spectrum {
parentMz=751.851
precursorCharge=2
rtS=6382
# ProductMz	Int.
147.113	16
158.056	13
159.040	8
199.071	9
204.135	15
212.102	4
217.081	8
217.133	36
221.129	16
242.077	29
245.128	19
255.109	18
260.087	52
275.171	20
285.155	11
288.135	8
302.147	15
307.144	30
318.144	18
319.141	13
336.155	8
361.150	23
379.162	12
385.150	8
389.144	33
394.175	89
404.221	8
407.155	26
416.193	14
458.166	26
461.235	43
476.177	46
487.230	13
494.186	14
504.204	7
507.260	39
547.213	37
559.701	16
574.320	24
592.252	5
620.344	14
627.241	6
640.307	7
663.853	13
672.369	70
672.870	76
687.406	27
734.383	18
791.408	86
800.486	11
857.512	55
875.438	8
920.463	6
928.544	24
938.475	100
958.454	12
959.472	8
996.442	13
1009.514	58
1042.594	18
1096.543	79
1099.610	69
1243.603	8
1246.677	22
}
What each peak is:
147.113	y1
307.144	y2
394.175	y3
507.260	y4
620.344	y5
734.383	y6
791.408	y7
938.475	y8
1009.514	y9
1096.543	y10
1243.603	y11
159.040	b1
260.087	b2
407.155	b3
494.186	b4
996.442	b9
920.463	y8-H2O
242.077	b2-H2O
389.144	b3-H2O
476.177	b4-H2O
547.213	b5-H2O
379.162	a3
285.155	internal GNI
318.144	internal TFS-H2O
319.141	internal FGN
336.155	internal TFS
Top hit: (+43.01)-DTFSAFGNILSC(+57.02)K (99%)
Mods: carbamylation on the N-terminus and carbamidomethylation on C12; Elemental formula: C65H99N17O22S; Theoretical neutral mass: 1501.6871 Da; Cleavages seen: 12 of 12; Observed mass: 1501.687 Da

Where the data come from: Sample species: Homo sapiens. Conditions of this sample: strain: NB4; material: cells; medium: RPMI-1640; method: label-free nanoLC-MS/MS, Q Exactive, Top10 HCD. Method used for fragmentation: HCD.